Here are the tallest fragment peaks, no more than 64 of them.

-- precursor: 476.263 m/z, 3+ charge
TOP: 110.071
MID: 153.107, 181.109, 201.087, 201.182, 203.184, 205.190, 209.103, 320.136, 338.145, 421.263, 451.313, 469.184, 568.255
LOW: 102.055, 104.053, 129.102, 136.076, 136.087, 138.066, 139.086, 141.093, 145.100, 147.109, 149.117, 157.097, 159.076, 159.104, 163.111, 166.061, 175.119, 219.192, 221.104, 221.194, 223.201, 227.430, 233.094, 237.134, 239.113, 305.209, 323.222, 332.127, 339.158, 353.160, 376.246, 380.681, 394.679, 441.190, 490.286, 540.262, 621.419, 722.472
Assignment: HAEMVHTGLK[iTRAQ8plex] - near certain, 99%
PTMs: an iTRAQ 8-plex tag on K10
Theoretical neutral mass: 1425.7705 Da
Backbone bonds with an ion: 7 of 9
Source protein: Adenylyl cyclase-associated protein (CAP1, A0A452FHV8)
Species: Capra hircus
Residues whose order the peaks leave open: H1-A2, G8-L9
What each peak is: immonium H = 110.07, b2 = 209.10, b5 = 568.26, b4 = 469.18, y1 = 451.31, a2 = 181.11, b3 = 338.15, b3-H2O = 320.14, int. AE = 201.09, y5-H2O²⁺ = 421.26, a5 = 540.26, y3 = 621.42, b6²⁺ = 353.16, y4 = 722.47, immonium M = 104.05, int. HT = 239.11, int. AEM = 332.13, a4 = 441.19, b7-H2O²⁺ = 394.68, int. VH = 237.13, int. TG = 159.08, immonium E = 102.06, int. HT-H2O = 221.10

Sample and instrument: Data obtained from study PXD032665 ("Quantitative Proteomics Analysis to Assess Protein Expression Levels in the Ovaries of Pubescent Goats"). The sample material stems from Capra hircus. The sample: strain: Anhui white goat; material: ovary; itraq mix: prepubertal and pubertal ovaries. The proteins were cleaved with trypsin. Data acquired on Q Exactive HF.